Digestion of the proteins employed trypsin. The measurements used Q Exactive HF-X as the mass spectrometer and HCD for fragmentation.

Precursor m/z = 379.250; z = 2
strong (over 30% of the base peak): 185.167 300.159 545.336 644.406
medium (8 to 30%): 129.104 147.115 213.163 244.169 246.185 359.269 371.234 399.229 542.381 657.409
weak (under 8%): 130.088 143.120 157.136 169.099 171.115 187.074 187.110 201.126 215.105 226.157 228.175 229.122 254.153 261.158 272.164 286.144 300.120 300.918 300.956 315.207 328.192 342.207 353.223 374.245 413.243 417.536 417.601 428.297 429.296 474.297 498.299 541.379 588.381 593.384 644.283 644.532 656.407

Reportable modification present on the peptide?
Modifications to report: none.

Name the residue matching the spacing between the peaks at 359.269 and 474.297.
Delta = 115.028; match: aspartate (D) (residue mass 115.027).

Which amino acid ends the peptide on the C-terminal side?
Lysine (K)

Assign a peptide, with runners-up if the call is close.
LVADLVK (confident)

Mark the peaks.
y1-H2O: 129.104
y1-NH3: 130.088
internal VA-CO: 143.120
y1: 147.115
internal VA: 171.115
a2: 185.167
internal AD: 187.074
internal DL-CO: 201.126
b2: 213.163
y2-H2O: 228.175
internal DL: 229.122
y2: 246.185
internal VAD: 286.144
internal ADL: 300.159
y3: 359.269
a4: 371.234
b4: 399.229
y4: 474.297
y5: 545.336
y6: 644.406
Another precursor seems to contribute: VDLLAPK/2 at m/z 378.24, with b2 215.105, y2 244.169, y3 315.207, b3 328.192, y5 541.379, y6 656.407